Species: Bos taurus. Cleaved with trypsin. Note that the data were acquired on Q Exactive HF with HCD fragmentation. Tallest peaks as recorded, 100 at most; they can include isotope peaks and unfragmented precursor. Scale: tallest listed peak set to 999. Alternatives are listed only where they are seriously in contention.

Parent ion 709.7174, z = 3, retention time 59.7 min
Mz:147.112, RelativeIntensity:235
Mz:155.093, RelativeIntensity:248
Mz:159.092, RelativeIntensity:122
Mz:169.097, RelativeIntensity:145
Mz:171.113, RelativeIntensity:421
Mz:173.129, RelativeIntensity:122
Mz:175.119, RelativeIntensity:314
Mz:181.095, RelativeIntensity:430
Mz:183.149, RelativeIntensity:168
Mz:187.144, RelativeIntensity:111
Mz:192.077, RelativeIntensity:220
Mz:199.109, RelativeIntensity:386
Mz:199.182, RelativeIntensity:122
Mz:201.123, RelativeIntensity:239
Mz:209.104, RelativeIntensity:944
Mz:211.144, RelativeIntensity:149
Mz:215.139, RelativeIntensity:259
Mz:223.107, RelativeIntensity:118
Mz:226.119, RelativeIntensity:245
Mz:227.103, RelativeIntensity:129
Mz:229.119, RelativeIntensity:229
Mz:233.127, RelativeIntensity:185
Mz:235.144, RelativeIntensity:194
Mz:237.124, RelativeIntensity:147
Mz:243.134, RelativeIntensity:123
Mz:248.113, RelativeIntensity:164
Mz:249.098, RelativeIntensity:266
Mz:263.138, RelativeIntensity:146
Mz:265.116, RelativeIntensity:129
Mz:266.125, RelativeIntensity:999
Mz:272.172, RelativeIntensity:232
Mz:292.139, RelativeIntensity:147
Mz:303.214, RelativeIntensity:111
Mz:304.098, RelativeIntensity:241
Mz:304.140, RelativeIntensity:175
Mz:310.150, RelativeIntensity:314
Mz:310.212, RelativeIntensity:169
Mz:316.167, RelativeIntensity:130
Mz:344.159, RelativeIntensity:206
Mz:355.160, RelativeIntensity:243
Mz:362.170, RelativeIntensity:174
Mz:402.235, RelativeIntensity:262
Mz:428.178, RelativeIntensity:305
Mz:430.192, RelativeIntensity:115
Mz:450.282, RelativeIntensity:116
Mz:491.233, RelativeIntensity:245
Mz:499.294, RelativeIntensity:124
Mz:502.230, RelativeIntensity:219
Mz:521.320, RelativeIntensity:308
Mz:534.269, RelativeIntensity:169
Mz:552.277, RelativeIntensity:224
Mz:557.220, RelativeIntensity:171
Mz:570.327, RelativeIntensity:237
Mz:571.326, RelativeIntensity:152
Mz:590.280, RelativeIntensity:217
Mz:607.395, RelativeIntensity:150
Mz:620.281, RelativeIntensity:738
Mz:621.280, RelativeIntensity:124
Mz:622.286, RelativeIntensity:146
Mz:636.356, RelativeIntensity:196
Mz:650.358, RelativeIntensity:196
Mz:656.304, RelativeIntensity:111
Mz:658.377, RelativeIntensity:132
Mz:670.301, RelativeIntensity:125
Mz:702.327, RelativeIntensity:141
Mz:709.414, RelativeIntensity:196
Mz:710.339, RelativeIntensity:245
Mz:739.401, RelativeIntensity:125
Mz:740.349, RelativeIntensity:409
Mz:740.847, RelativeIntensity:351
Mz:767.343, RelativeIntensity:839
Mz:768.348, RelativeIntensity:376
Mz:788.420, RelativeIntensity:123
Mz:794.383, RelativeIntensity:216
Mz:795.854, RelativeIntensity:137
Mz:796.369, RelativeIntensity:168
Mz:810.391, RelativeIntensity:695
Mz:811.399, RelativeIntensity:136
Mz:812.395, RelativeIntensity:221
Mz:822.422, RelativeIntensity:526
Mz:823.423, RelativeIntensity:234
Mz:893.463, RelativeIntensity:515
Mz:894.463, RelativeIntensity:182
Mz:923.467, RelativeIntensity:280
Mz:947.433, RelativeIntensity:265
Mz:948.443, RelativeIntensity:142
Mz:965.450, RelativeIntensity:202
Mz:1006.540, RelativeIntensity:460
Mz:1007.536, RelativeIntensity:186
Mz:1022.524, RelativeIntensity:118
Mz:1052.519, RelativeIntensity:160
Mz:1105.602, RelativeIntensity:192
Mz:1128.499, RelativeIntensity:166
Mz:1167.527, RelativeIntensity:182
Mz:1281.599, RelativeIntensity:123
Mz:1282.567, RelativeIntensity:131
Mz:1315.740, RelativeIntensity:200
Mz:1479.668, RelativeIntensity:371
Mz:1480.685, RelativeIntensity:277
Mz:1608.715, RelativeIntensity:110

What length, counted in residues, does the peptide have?
It contains 19 residues.

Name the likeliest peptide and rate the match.
AHTLEPYPLVIAGEHNIPR
Probability: 99%

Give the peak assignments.
209.104 (b2); 822.422 (y7); 893.463 (y8); 1006.540 (y9); 175.119 (y1); 310.150 (b3); 570.327 (internal PYPLV); 823.423 (y7 iso1); 272.172 (y2); 552.277 (b5); 812.395 (b7); 794.383 (b7-H2O); 1315.740 (y12); 636.356 (y5); 1105.602 (y10); 1007.536 (y9 iso1); 894.463 (y8 iso1); 534.269 (b5-H2O); 310.212 (internal PLV); 571.326 (internal PYPLV iso1); 292.139 (b3-H2O); 658.377 (y12++); 316.167 (b6-H2O++); 499.294 (y4); 788.420 (y14++); 1022.524 (b9)
Apparently also in the isolation window: HQPQEFPTYVEPTNDEIC[Carbamidomethyl]EAFRK (4+, m/z 709.58): 147.112 (y1); 266.125 (b2); 303.214 (y2); 450.282 (y3); 491.233 (b4); 521.320 (y4); 620.281 (b5); 650.358 (y5); 767.343 (b6); 810.391 (y6); 965.450 (b8); 1052.519 (y8)